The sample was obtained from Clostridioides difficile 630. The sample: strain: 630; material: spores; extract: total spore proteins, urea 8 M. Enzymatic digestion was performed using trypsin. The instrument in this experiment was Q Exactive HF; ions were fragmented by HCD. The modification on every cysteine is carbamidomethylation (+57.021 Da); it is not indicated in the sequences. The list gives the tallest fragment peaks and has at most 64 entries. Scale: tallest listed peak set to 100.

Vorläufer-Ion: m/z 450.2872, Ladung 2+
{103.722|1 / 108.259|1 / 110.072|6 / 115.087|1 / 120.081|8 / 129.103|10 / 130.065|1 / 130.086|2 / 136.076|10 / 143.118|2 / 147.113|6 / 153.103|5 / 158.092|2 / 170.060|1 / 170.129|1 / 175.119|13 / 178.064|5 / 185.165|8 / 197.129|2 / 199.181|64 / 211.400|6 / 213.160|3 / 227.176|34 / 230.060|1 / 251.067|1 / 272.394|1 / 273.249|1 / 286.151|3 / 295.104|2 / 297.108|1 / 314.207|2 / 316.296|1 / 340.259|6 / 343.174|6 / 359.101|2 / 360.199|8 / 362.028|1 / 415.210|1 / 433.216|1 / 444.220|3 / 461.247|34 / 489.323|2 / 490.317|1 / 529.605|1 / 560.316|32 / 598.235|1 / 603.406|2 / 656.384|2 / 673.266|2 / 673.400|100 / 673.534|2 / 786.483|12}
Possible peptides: {"IILVTGGAR": "high, 99%"}
Bond coverage: 6 of 8 | Protein match: Adenosylcobinamide kinase (cobU, Q180T7) | Measured neutral mass: 898.560 Da
Labelled peaks:
mz,ion
175.119,y1 +R
360.199,y4 +GGA
461.247,y5 +T
560.316,y6 +V
673.400,y7 +L
786.483,y8 +I
227.176,b2 +II
340.259,b3 +L
158.092,y1-NH3
286.151,y3-NH3
343.174,y4-NH3
444.220,y5-NH3
199.181,a2
185.165,int(LV-CO)
213.160,int(LV)
314.207,int(LVT)